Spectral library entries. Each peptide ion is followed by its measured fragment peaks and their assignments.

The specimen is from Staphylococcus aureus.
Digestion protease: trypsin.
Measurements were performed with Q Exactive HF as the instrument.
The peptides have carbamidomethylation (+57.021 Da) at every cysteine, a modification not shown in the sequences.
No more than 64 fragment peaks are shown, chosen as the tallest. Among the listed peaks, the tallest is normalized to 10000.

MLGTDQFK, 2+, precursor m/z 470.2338
70.066, 609
72.081, 312
74.061, 249 imm. T
84.045, 512 imm. Q-NH3
84.081, 1544 imm. K-NH3
86.097, 3037 imm. L/I
87.056, 488
91.055, 890
101.071, 558 imm. Q
104.053, 4326 imm. M
110.072, 323
119.050, 1074
120.081, 611 imm. F
129.102, 2308 y1-H2O
130.086, 956 y1-NH3
133.061, 287
136.076, 10000
141.066, 163
143.118, 310
147.044, 695
147.113, 1561 y1
148.076, 257
159.077, 313
159.092, 364
169.134, 246
171.113, 191
172.116, 3765
175.119, 174
183.149, 503
193.098, 739
199.181, 185
211.144, 367
213.901, 169
217.137, 5571 a2
221.092, 326
226.082, 226
226.155, 178
233.092, 158
235.144, 262
243.109, 261
244.093, 876
244.166, 294
245.132, 307 b2
256.093, 401 int. GTD-H2O
260.197, 303
273.120, 172
274.104, 171 int. GTD
278.114, 441
291.130, 601
294.181, 1030 y2
357.250, 1163
384.152, 249
402.162, 337 int. GTDQ
404.231, 347 y3-H2O
405.212, 771 y3-NH3
422.240, 329 y3
485.344, 254
504.206, 160
514.192, 194
537.268, 352 y4
638.314, 182 y5
677.327, 187 y6-H2O
695.336, 1121 y6
808.420, 173 y7
ID confidence: 99%

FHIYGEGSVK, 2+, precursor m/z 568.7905
83.061, 266
84.081, 1915 imm. K-NH3
86.097, 1909 imm. L/I
101.072, 239
110.072, 5112 imm. H
120.081, 1169 imm. F
129.102, 1865 y1-H2O
130.086, 1915 y1-NH3
136.076, 1656 imm. Y
138.066, 300
147.113, 2050 y1
158.093, 612
159.091, 287
166.061, 2427
175.119, 2040
178.134, 271
187.072, 487 int. GE
212.118, 1948
221.092, 249 int. YG
223.156, 1953 int. HI-CO
224.118, 303
226.119, 329
230.077, 547
240.113, 262
244.093, 483 int. GEG
246.181, 844 y2
249.160, 536 int. IY-CO
251.103, 352
251.151, 989 int. HI
252.109, 943
253.109, 300
257.140, 2747 a2
259.140, 415
265.118, 300
268.108, 3462
271.177, 396
277.155, 318 int. IY
279.098, 287
280.101, 375
285.135, 10000 b2
291.120, 387
313.114, 296
329.146, 260
333.213, 562 y3
350.134, 387 int. YGE
372.224, 356 y4-H2O
380.208, 337 b3-H2O
390.235, 1383 y4
396.204, 311
398.219, 2037 b3
407.156, 345 int. YGEG
451.266, 259
452.269, 469
453.272, 1558
476.178, 305
495.256, 473 y9^2
519.276, 313 y5
547.251, 250
551.274, 346
575.247, 281
576.299, 1289 y6
721.353, 316 y7-H2O
739.362, 2529 y7
852.447, 1393 y8
ID confidence: 99%

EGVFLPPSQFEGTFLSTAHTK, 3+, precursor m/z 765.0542
169.061, 2551 b2-H2O
171.113, 1365
175.119, 1726
183.113, 1624
185.128, 1849
187.071, 5225 b2
200.140, 9092
201.087, 1389
228.134, 4348
233.165, 2261
239.114, 2340
240.134, 3035
243.134, 1261
248.161, 1154 y2
255.134, 1787
258.145, 1460 a3
261.160, 2074
268.129, 1552 b3-H2O
282.145, 1582 int. PPS
286.140, 4980 b3
295.141, 1123 int. PSQ-H2O
299.172, 2217
304.165, 1506
313.151, 1328 int. PSQ
352.198, 1306
354.202, 2034
367.210, 2191 y3-H2O
385.220, 2913 y3
387.203, 1494
405.214, 1251
410.203, 2180 int. PPSQ
415.198, 1730 b4-H2O
465.283, 1197
518.299, 1130
557.265, 1309
581.378, 1063
644.337, 3254 y6
682.425, 1092
686.315, 1805 int. PPSQFE
718.391, 1175
750.860, 1310
757.422, 1831 y7
789.429, 3110
801.384, 1602
865.430, 3267 y16-H2O^2
874.436, 10000 y16^2
888.498, 2050
904.489, 1235 y8
959.536, 1256
960.467, 1312
979.629, 1206
991.453, 1780
1016.556, 4531
1062.559, 2986 y10
1087.596, 2170
1104.536, 1235
1191.596, 1871 y11
1216.637, 1199
1229.727, 1114
1300.762, 1259
1301.767, 1569
1338.670, 1538 y12
1345.657, 1476
1363.652, 1211
ID confidence: 99%

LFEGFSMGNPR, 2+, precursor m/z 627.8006
87.056, 543 imm. N
87.100, 550
101.071, 841
102.055, 426 imm. E
110.072, 1843
115.087, 400
120.081, 10000 imm. F
129.066, 578
129.102, 1061
130.065, 1554
130.086, 637
132.081, 1224
136.076, 1074
147.113, 1039
155.082, 418
157.134, 2365
159.092, 4849
171.149, 536
173.129, 1432
175.119, 1063 y1
175.144, 352
185.129, 2637
185.165, 673
187.072, 512 int. EG
199.181, 595
200.103, 651
201.124, 1949
213.160, 524
227.176, 432
233.165, 5146 a2
246.181, 1027
249.124, 846 int. FE-CO
255.145, 2039 y2-NH3
261.160, 1455 b2
272.172, 1405 y2
277.118, 865 int. FE
300.156, 479
310.151, 465
314.207, 778
315.130, 835
328.187, 495
334.140, 753 int. FEG
338.208, 365
361.208, 600
369.189, 420 y3-NH3
386.168, 599
399.225, 369
428.214, 416
443.236, 1530 y4
474.292, 621
499.251, 397
502.274, 420
573.361, 820
574.277, 1042 y5
616.318, 362
661.308, 2554 y6
715.383, 613
808.375, 791 y7
828.469, 773
829.460, 453
865.399, 3384 y8
976.431, 607 y9-H2O
994.441, 2512 y9
1000.569, 362
ID confidence: 99%

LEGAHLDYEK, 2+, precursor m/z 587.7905
84.045, 1111 imm. E-H2O
84.081, 5020 imm. K-NH3
86.097, 10000 imm. L/I
102.055, 2532 imm. E
110.072, 4785 imm. H
129.102, 4460 y1-H2O
130.086, 4756 y1-NH3
136.076, 1998 imm. Y
147.113, 4802 y1
178.134, 652
197.129, 551
209.103, 657 int. AH
215.139, 6055 a2
223.155, 763 int. HL-CO
240.134, 819
243.134, 2598 b2
248.114, 970
251.103, 526 int. DY-CO
251.150, 1522 int. HL
258.145, 1792 y2-H2O
265.118, 523 int. YE-CO
266.125, 3389 int. GAH
276.156, 1244 y2
279.097, 414 int. DY
293.113, 531 int. YE
300.156, 2073 b3
348.166, 880
349.161, 737
351.214, 395
366.177, 1674 int. HLD
367.174, 510
377.157, 1004
379.209, 906 int. GAHL
395.167, 862 int. EGAH
402.698, 1683 y6^2
437.214, 401 int. AHLD
438.217, 417 y7^2
439.219, 2183 y3
459.200, 377
462.246, 392
466.727, 959 y8^2
480.257, 1385 a5
490.240, 455 b5-H2O
494.236, 2407
508.251, 1383 b5
522.245, 938 y9-H2O^2
529.240, 591 int. HLDY
554.246, 2186 y4
593.340, 376 a6
605.268, 1289
621.335, 434 b6
623.278, 974
629.305, 458
657.296, 1074
658.284, 935
667.330, 2412 y5
736.363, 1312 b7
758.346, 501
768.330, 413
786.339, 1268
804.391, 1417 y6
915.378, 399
932.447, 1732 y8
1061.490, 485 y9
ID confidence: 99%

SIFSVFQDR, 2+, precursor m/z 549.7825
84.045, 978 imm. Q-NH3
84.081, 1949
86.097, 9336 imm. L/I
87.056, 550
91.055, 580
101.072, 486 imm. Q
102.055, 591
104.053, 412
110.072, 2068
120.081, 10000 imm. F
128.107, 573
129.102, 1688
130.086, 1166
136.076, 4302
140.071, 714
143.118, 806
147.113, 1693
157.134, 536
158.093, 496 y1-NH3
173.129, 9585 a2
175.119, 3113 y1
183.150, 574
185.092, 362
185.129, 409
187.108, 412 int. SV
195.076, 484
197.128, 447
199.108, 481
199.181, 391
200.139, 405
201.123, 2335 b2
202.082, 564
204.134, 1068
207.113, 859 int. FS-CO
211.144, 522
212.103, 365
215.140, 379
217.097, 655 int. FS-H2O
219.150, 811 int. VF-CO
227.103, 582
235.108, 573 int. FS
237.196, 367
244.166, 381
247.145, 842 int. VF
248.160, 864
251.150, 429
260.197, 415
276.135, 500 int. FQ
283.144, 1193
290.146, 405 y2
300.156, 724
303.146, 903
303.203, 1080
303.550, 431
311.139, 553
316.167, 563
401.177, 429 y3-NH3
418.205, 527 y3
458.297, 667
565.272, 2467 y4
664.342, 1231 y5
698.393, 452
751.373, 2435 y6
898.442, 2223 y7
ID confidence: 99%